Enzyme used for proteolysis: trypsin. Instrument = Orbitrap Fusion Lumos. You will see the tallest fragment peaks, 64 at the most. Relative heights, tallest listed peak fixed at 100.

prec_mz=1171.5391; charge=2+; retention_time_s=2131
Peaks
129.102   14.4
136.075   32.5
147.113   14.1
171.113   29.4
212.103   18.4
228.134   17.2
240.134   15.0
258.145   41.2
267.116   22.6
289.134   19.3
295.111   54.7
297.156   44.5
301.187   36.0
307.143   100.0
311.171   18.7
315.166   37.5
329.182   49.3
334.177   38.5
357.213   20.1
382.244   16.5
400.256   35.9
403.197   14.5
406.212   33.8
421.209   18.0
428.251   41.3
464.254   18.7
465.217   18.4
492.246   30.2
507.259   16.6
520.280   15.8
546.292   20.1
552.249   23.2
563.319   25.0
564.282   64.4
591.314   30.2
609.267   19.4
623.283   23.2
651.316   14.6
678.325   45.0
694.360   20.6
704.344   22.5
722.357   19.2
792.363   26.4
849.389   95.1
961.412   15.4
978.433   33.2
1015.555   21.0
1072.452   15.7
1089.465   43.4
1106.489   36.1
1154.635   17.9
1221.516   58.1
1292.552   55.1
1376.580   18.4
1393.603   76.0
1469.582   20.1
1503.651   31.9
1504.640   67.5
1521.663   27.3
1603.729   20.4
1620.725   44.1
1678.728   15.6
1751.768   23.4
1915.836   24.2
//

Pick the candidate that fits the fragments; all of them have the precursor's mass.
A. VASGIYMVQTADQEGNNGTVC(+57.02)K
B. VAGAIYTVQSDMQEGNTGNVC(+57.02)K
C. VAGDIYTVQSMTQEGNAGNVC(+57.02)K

A
Per candidate, the matched b and y ions number 22 for A, 10 for B and 5 for C.

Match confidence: 0.99
Ions assigned: 129.102 (y1-H2O) | 136.075 (imm Y) | 147.113 (y1) | 171.113 (b2) | 228.134 (int VQ) | 240.134 (b3-H2O) | 258.145 (b3) | 267.116 (int YM-CO) | 289.134 (y2-H2O) | 295.111 (int YM) | 297.156 (b4-H2O) | 307.143 (y2) | 311.171 (int VQT-H2O) | 315.166 (b4) | 329.182 (int VQT) | 334.177 (int GIY) | 400.256 (a5) | 406.212 (y3) | 421.209 (int SGIY) | 428.251 (b5) | 465.217 (int GIYM) | 507.259 (y4) | 563.319 (a6) | 564.282 (y5) | 591.314 (b6) | 678.325 (y6) | 694.360 (a7) | 704.344 (b7-H2O) | 722.357 (b7) | 792.363 (y7) | 849.389 (y8) | 961.412 (y9-NH3) | 978.433 (y9) | 1089.465 (y10-NH3) | 1106.489 (y10) | 1221.516 (y11) | 1292.552 (y12) | 1376.580 (y13-NH3) | 1393.603 (y13) | 1503.651 (y14-H2O) | 1504.640 (y14-NH3) | 1521.663 (y14) | 1620.725 (y15) | 1751.768 (y16)